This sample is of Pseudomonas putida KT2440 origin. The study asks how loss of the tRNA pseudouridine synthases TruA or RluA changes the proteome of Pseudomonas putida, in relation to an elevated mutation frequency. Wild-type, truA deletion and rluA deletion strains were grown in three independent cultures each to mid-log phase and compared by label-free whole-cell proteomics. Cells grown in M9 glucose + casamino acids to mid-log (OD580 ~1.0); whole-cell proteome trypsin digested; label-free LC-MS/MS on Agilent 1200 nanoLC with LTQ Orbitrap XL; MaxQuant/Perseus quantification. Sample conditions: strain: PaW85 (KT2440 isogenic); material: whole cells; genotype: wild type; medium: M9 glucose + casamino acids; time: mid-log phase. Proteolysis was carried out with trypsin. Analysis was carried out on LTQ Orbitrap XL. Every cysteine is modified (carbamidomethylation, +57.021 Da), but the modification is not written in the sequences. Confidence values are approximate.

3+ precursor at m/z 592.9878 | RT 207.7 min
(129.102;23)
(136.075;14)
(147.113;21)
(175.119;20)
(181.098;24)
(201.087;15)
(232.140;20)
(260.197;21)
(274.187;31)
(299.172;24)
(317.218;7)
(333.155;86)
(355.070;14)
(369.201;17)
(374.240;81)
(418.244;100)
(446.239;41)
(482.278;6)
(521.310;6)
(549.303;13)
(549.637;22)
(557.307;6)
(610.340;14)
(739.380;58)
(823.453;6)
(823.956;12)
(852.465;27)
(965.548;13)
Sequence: MPGIDGLQLLEQLHGR
Confidence: very strong
Mass error: +3.6 ppm; Explained intensity: 32%; Bonds covered: 9 of 15; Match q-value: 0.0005; Protein: HTH-type transcriptional regulatory protein TyrR (dctD-I, Q88R71); Location: 64-79; Protein's organism: Pseudomonas putida; Neutral mass: 1775.942 Da
Labelled peaks: 739.380 [y6]; 852.465 [y7]; 299.172 [int(GLQ)]; 549.637 [y15^3+i]; 232.140 [y2]; 175.119 [y1]; 369.201 [y3]; 610.340 [y5]; 965.548 [y8]; 549.303 [y15^3]; 823.453 [y15^2]; 482.278 [y4]